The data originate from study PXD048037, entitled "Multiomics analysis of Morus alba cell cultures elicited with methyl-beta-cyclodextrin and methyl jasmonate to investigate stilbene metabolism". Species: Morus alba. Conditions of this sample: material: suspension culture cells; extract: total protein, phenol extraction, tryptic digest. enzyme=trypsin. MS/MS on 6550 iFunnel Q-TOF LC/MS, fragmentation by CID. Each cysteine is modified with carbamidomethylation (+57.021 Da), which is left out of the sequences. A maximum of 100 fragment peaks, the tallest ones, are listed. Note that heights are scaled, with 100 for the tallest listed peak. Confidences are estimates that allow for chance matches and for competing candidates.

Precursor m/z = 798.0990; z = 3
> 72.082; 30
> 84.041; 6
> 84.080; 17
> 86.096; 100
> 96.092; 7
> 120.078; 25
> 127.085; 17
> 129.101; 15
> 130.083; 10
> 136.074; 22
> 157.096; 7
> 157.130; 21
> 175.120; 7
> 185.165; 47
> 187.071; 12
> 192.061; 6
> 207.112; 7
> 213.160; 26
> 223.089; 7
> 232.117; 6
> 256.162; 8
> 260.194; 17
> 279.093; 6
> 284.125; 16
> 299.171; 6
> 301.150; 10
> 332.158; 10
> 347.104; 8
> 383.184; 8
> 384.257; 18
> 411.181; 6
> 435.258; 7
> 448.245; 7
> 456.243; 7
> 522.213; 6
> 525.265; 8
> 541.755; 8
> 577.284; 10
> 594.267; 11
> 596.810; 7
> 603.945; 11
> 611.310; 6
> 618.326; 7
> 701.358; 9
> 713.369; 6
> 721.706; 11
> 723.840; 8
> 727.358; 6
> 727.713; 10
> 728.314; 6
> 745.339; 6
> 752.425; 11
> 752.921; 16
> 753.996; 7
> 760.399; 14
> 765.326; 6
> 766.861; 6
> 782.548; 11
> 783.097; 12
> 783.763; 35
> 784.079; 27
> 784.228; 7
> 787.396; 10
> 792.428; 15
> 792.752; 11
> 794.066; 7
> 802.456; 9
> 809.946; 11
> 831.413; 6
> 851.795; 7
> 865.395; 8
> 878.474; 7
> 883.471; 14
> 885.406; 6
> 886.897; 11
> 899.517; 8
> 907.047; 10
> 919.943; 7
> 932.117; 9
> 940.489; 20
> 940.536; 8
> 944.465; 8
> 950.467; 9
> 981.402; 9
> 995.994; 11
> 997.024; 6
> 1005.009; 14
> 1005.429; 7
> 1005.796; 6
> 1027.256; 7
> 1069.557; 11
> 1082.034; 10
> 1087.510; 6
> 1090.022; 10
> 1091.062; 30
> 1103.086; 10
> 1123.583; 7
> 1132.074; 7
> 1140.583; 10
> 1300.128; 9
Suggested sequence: IVK[+43.0058]ENFDFRPGM[+15.9949]IAINLDLK [0.85]; alternatively none of these [0.15]
Elemental formula: C108H174N28O31S
Calculated monoisotopic mass: 2391.2621 Da
Explained intensity: 37%
Cleavages seen: 10 of 19
Precursor neutral mass: 2391.275 Da
Order taken from the database: F8-R9, P10-D18
Interpreted peaks: Imm-L/I (86.096) | a2 (185.165) | Imm-V (72.082) | b2 (213.160) | y16²⁺ (940.489) | b3 (384.257) | y2 (260.194) | Imm-K-NH3 (84.080) | y13²⁺ isotope (752.921) | y1-H2O (129.101) | precursor-NH3³⁺ (792.428) | y19³⁺ (760.399) | y15²⁺ (883.471) | y17²⁺ (1005.009) | y17-H2O²⁺ (995.994) | y13²⁺ (752.425) | y14²⁺ (809.946) | y18-NH3²⁺ (1082.034) | b16-NH3²⁺ (944.465) | b19²⁺ (1123.583) | int. INLD (456.243) | b9²⁺ (596.810) | int. AIN (299.171)